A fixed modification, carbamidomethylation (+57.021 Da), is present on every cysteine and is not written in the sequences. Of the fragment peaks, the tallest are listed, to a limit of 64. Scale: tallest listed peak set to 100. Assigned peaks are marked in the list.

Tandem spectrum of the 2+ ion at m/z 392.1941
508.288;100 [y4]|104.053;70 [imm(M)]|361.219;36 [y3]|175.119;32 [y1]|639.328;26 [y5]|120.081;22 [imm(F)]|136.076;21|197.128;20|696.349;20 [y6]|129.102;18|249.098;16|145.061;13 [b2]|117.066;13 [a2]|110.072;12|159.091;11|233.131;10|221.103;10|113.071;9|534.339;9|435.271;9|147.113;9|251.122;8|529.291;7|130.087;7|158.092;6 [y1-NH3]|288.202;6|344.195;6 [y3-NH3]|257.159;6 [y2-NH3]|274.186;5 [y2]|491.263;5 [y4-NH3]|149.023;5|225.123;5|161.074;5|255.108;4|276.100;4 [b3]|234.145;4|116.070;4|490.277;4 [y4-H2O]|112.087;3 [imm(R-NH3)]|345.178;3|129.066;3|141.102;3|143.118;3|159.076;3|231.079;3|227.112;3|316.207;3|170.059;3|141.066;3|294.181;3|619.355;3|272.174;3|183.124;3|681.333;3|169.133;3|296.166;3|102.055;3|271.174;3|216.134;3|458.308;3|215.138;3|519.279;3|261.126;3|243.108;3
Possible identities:
#1 SGMFSVR (prob. 99%)
PTMs: none
Calculated mass: 782.3745 Da
Error: -1.1 ppm
Explained intensity: 57%
Protein match: Very-long-chain (3R)-3-hydroxyacyl-CoA dehydratase 1 (Hacd1, Q9QY80)
Protein positions: 224-230
Organism: Mus musculus
Order taken from the database: none

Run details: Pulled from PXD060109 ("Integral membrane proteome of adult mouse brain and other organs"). Origin (species): Mus musculus. Sample details: genotype: wild type; material: heart; extract: integral membrane fraction (carbonate-extracted); time: adult. Proteins were cut into peptides with trypsin.